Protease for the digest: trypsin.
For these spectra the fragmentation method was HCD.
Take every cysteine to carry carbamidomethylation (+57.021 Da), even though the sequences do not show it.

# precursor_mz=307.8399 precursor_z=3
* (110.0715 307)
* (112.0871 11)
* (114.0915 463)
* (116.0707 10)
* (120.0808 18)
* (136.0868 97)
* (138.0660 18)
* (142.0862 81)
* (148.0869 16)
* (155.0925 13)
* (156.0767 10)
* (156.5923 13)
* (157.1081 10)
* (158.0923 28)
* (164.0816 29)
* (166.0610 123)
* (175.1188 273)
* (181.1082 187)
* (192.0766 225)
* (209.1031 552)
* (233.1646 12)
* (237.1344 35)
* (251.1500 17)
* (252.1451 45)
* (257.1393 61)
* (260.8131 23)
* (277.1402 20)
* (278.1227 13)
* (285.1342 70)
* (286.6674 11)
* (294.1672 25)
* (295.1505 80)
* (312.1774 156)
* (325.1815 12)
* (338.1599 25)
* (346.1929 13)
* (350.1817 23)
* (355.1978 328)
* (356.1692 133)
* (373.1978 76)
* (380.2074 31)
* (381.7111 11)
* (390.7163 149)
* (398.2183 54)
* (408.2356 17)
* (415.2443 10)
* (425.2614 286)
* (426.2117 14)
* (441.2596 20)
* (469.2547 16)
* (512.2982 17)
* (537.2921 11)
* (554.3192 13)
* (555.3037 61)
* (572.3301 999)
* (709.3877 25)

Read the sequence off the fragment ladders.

A precursor at m/z 307.8399 with charge 3+ means a neutral mass of 920.498 Da.

The y series goes from the C-terminus, and its starting value is water plus a proton (19.018):
y1 175.1188: +156.1010 = R
y2 312.1774: +137.0586 = H
y3 425.2614: +113.0840 = L/I
y4 572.3301: +147.0687 = F
y5 709.3877: +137.0576 = H
Between the last y ion and the whole peptide (MH+): 212.12 = an unresolved gap

b ions: N-terminus first, starting mass one proton (1.007):
b1 142.0862: +141.0789 = V with the terminal +42.01
b3 350.1817: +208.0955 = a gap, perhaps A + H

Given the precursor mass, the b ion at 142.0862 and the y ion at 709.3877 break bonds that are 71.04 apart: A

Peptide: [+42.0106]-VAHFIHR | calculated mass: 920.498 Da. Caveat: nothing in these steps tells L from I.

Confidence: 0.99
Labelled peaks: 110.0715 H immonium, 112.0871 R-NH3 immonium, 114.0915 a1, 120.0808 F immonium, 142.0862 b1, 156.5923 y2^2, 157.1081 y1-H2O, 158.0923 y1-NH3, 175.1188 y1, 181.1082 int. AH-CO, 209.1031 int. AH, 237.1344 y5^3, 251.1500 int. IH, 257.1393 int. HF-CO, 260.8131 y6^3, 285.1342 int. HF, 286.6674 y4^2, 294.1672 y2-H2O, 295.1505 y2-NH3, 312.1774 y2, 350.1817 b3, 355.1978 y5^2, 356.1692 int. AHF, 390.7163 y6^2, 398.2183 int. HFI, 408.2356 y3-NH3, 425.2614 y3, 469.2547 int. AHFI, 554.3192 y4-H2O, 555.3037 y4-NH3, 572.3301 y4, 709.3877 y5